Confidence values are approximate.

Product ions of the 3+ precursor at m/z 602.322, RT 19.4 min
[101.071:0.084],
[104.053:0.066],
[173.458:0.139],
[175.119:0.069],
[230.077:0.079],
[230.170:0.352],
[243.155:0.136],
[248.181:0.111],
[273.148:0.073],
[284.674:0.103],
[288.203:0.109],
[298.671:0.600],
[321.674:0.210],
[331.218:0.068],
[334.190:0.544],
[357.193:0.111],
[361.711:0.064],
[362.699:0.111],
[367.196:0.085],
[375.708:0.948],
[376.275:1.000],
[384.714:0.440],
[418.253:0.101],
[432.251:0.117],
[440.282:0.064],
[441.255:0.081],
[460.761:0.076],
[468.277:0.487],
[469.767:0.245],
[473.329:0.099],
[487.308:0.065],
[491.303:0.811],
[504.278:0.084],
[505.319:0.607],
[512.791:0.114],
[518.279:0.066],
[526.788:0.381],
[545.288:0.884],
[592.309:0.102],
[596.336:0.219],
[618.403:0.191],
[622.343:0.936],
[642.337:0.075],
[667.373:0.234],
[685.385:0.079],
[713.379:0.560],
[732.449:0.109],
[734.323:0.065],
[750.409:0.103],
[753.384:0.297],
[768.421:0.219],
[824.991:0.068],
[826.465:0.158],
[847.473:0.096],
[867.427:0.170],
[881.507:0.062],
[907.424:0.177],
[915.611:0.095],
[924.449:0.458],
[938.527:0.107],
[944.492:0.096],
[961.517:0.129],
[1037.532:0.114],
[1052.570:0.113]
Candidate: (tmt)-THQATLGNMMDK(tmt)
Chance of being right: 0.99
Mods: a TMT 6/10/11-plex tag on the N-terminus and a TMT 6/10/11-plex tag on K12; Calculated mass: 1803.9377 Da; Cleavages seen: 11 of 11; Source protein: Uncharacterized protein C6orf163 (C6orf163, Q5TEZ5); Location: 242-253; Measured neutral mass: 1803.944 Da; Residues the ladder does not order: none
Assignments: 101.07 = imm. Q | 104.05 = imm. M | 230.17 = cleaved tag | 298.67 = b(3)^2 | 331.22 = b(1) | 334.19 = b(4)^2 | 375.71 = b(5)-18^2 | 376.28 = y(1) | 384.71 = b(5)^2 | 432.25 = b(6)-18^2 | 440.28 = a(2) | 441.26 = b(6)^2 | 460.76 = b(7)-18^2 | 468.28 = b(2) | 469.77 = b(7)^2 | 491.30 = y(2) | 518.28 = b(8)-17^2 | 526.79 = b(8)^2 | 592.31 = b(9)^2 | 596.34 = b(3) | 622.34 = y(3) | 667.37 = b(4) | 750.41 = b(5)-18 | 753.38 = y(4) | 768.42 = b(5) | 867.43 = y(5) | 881.51 = b(6) | 907.42 = y(6)-17 | 924.45 = y(6) | 938.53 = b(7) | 1037.53 = y(7) | 1052.57 = b(8)

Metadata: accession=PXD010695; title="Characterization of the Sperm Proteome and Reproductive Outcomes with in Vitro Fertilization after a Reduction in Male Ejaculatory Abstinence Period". Sample species: Homo sapiens. Digestion of the proteins employed trypsin. The spectra come from Orbitrap Fusion, and fragmentation was by HCD.